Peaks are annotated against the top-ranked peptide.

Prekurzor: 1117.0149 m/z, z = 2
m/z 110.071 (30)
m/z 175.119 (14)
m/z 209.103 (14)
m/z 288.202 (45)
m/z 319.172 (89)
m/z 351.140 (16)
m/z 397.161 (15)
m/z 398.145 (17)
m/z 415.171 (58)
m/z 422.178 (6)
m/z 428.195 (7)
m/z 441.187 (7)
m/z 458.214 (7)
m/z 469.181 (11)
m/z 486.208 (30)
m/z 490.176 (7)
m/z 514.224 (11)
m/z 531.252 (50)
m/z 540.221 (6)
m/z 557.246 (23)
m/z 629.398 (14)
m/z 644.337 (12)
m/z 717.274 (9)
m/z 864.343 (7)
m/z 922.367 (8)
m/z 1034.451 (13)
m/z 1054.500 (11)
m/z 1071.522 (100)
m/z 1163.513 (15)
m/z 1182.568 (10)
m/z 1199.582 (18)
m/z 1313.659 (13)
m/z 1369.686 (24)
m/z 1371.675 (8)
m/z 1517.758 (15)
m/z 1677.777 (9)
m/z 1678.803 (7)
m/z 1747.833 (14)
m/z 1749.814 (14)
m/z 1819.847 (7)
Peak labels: 110.071 -> imm H, 175.119 -> y1, 209.103 -> internal-HA, 319.172 -> y3, 397.161 -> b3-H2O, 398.145 -> b3-NH3, 415.171 -> b3, 428.195 -> internal-PGC(+57.02)L, 458.214 -> a4, 469.181 -> b4-NH3, 486.208 -> b4, 514.224 -> y5-NH3, 531.252 -> y5, 540.221 -> b5-NH3, 557.246 -> b5, 644.337 -> y6, 717.274 -> b6, 864.343 -> b7, 1034.451 -> b9, 1054.500 -> y10-NH3, 1071.522 -> y10, 1199.582 -> y11, 1369.686 -> y13, 1747.833 -> y16
Hits:
1. YNHAAC(+57.02)FGLQPGC(+57.02)LLPDGSR, 99%
Modified residues: carbamidomethylation on C6 and carbamidomethylation on C13 | Precursor error: -2.3 ppm | Intensity explained: 75% | Bonds covered: 11 of 19 | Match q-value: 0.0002 | Order not fixed by the main ion series: Y1-H3, G8-L9, P11-L14, P16-D17, G18-S19

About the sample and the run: The digestion used trypsin. Data were collected on Orbitrap Fusion Lumos.